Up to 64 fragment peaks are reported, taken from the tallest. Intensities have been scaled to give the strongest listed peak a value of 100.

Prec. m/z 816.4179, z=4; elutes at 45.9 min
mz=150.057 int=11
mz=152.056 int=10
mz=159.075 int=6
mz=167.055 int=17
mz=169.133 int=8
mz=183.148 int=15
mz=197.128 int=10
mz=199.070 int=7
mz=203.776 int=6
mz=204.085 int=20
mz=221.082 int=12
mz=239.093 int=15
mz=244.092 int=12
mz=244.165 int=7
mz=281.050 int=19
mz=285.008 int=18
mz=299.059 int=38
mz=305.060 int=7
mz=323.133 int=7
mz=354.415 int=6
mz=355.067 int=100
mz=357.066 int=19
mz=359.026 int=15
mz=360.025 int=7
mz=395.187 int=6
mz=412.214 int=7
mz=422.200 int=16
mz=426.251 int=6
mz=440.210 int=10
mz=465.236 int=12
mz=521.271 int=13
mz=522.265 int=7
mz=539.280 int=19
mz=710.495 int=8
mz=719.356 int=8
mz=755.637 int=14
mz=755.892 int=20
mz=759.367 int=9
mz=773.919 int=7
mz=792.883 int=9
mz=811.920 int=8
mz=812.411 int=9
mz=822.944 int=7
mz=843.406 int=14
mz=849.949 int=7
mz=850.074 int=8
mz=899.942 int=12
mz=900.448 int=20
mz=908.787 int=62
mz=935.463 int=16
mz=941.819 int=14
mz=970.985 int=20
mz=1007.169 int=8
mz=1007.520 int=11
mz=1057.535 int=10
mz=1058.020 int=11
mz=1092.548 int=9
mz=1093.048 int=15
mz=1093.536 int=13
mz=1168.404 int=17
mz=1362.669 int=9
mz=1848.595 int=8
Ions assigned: [(792.883, "y(13)++"), (843.406, "y(14)++"), (899.942, "y(15)++"), (935.463, "y(16)++"), (970.985, "y(17)++"), (1092.548, "y(20)++"), (1362.669, "y(25)++"), (908.787, "y(25)+++"), (941.819, "y(26)+++"), (1007.169, "y(28)+++"), (755.637, "y(28)++++"), (244.092, "b(2)"), (440.210, "b(4)"), (539.280, "b(5)"), (323.133, "b(3)-H2O"), (422.200, "b(4)-H2O"), (521.271, "b(5)-H2O"), (412.214, "a(4)"), (811.920, "parent-H2O++++"), (755.892, "y(28)++++ isotope"), (900.448, "y(15)++ isotope"), (1093.048, "y(20)++ isotope")]
Top candidate: ENPVVPIGC(cam)LATAAALTYGLYSFHRGNSQR
Match confidence: very likely, 90%
Modified residues: carbamidomethylation on C9
Monoisotopic mass: 3261.6353 Da
Precursor mass error: +2.2 ppm
Explained intensity: 38%
Bonds covered: 9 of 29
Measured neutral mass: 3261.642 Da
Order taken from the database: E1-N2, P3-V4, P6-L10, A11-A13, Y18-R30

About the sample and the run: For digestion, trypsin was used. Note that fragmentation was by HCD.